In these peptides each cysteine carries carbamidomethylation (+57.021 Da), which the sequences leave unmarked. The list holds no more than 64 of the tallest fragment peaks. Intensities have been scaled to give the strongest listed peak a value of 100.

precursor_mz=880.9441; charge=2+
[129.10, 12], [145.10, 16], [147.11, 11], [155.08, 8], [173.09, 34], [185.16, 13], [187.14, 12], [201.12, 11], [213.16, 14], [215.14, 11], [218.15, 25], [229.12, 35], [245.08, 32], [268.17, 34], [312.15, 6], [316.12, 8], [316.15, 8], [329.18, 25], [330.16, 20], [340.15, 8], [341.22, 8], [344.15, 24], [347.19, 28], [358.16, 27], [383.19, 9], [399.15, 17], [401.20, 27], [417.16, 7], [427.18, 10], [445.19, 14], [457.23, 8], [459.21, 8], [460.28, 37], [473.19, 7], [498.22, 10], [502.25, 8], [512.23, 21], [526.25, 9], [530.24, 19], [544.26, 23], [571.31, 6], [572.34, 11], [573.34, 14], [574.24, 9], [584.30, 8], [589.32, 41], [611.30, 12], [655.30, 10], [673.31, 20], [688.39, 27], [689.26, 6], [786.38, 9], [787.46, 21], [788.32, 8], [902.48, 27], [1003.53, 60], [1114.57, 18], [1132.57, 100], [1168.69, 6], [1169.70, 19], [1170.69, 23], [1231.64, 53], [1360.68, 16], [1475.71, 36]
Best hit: ATIDEVETDVVEIEAK (secure)
PTMs: none | Molecular formula: C75H125N17O31 | Monoisotopic mass: 1759.8727 Da | Explained intensity: 79% | Backbone bonds with an ion: 14 of 15 | Measured neutral mass: 1759.874 Da | Residues the ladder does not order: A1-T2
Peak identities:
| m/z | ion |
|---|---|
| 147.11 | y1 |
| 218.15 | y2 |
| 347.19 | y3 |
| 460.28 | y4 |
| 589.32 | y5 |
| 688.39 | y6 |
| 787.46 | y7 |
| 902.48 | y8 |
| 1003.53 | y9 |
| 1132.57 | y10 |
| 1231.64 | y11 |
| 1360.68 | y12 |
| 1475.71 | y13 |
| 173.09 | b2 |
| 401.20 | b4 |
| 530.24 | b5 |
| 129.10 | y1-H2O |
| 201.12 | y2-NH3 |
| 329.18 | y3-H2O |
| 330.16 | y3-NH3 |
| 571.31 | y5-H2O |
| 1114.57 | y10-H2O |
| 786.38 | y14-NH3 2+ |
| 155.08 | b2-H2O |
| 268.17 | b3-H2O |
| 383.19 | b4-H2O |
| 512.23 | b5-H2O |
| 611.30 | b6-H2O |
| 145.10 | a2 |
| 502.25 | a5 |
| 187.14 | internal TI-CO |
| 215.14 | internal TI |
| 229.12 | internal ID |
| 245.08 | internal DE |
| 316.15 | internal TDV |
| 340.15 | internal IDE-H2O |
| 344.15 | internal DEV |
| 358.16 | internal IDE |
| 445.19 | internal VETD |
| 457.23 | internal IDEV |
| 459.21 | internal TIDE |
| 473.19 | internal DEVE |

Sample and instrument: The sample: run type: standard. Fragmentation type: HCD. These are synthetic peptides, not a digest.